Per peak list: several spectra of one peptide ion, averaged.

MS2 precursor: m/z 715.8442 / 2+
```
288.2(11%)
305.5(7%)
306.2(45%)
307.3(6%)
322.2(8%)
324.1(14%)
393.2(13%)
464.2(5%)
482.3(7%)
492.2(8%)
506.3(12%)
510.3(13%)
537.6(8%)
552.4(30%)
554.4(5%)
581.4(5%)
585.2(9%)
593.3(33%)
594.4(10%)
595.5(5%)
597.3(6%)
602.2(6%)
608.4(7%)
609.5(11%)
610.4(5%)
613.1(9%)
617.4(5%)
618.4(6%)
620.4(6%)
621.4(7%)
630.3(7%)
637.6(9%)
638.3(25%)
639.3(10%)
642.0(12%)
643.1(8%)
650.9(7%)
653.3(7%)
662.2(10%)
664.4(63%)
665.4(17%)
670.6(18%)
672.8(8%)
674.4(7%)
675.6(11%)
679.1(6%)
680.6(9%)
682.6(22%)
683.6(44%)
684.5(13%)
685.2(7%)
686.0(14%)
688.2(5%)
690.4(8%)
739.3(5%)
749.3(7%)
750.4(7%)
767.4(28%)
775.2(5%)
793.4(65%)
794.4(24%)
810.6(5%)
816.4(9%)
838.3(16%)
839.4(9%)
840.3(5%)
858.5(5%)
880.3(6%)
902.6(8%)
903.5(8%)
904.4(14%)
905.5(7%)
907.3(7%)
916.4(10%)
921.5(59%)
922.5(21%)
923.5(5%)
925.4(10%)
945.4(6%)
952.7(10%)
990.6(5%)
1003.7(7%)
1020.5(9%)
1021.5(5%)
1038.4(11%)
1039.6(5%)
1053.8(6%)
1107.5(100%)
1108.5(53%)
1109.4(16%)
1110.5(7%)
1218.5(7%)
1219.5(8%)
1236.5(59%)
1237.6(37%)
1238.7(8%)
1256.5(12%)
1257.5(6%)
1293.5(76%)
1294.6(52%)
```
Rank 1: HGEWQEASLAFR (confident)
Intensity explained: 67% | From protein: Protein HemY (hemY, P0ACB7) | Species: Escherichia coli | Order not fixed by the main ion series: none
Matched peaks:
m/z 306.2: b3-H2O
m/z 322.2: y2
m/z 324.1: b3
m/z 393.2: y3
m/z 482.3: a4
m/z 492.2: b4-H2O
m/z 506.3: y4
m/z 510.3: b4
m/z 554.4: y9²⁺
m/z 593.3: y5
m/z 594.4: y5 isotope
m/z 621.4: b5-NH3
m/z 638.3: b5
m/z 639.3: b5 isotope
m/z 664.4: y6
m/z 665.4: y6 isotope
m/z 739.3: a6
m/z 749.3: b6-H2O
m/z 750.4: b6-NH3
m/z 767.4: b6
m/z 793.4: y7
m/z 794.4: y7 isotope
m/z 838.3: b7
m/z 839.4: b7 isotope
m/z 903.5: y8-H2O
m/z 904.4: y8-NH3
m/z 905.5: y8-NH3 isotope
m/z 907.3: b8-H2O
m/z 921.5: y8
m/z 922.5: y8 isotope
m/z 925.4: b8
m/z 1020.5: b9-H2O
m/z 1038.4: b9
m/z 1039.6: b9 isotope
m/z 1107.5: y9
m/z 1108.5: y9 isotope
m/z 1218.5: y10-H2O
m/z 1219.5: y10-NH3
m/z 1236.5: y10
m/z 1237.6: y10 isotope
m/z 1256.5: b11
m/z 1257.5: b11 isotope
m/z 1293.5: y11
m/z 1294.6: y11 isotope

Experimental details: Sample source (organism): Escherichia coli. MS2 fragmentation method: CID. The fragment scans are low resolution (about ±0.5 m/z).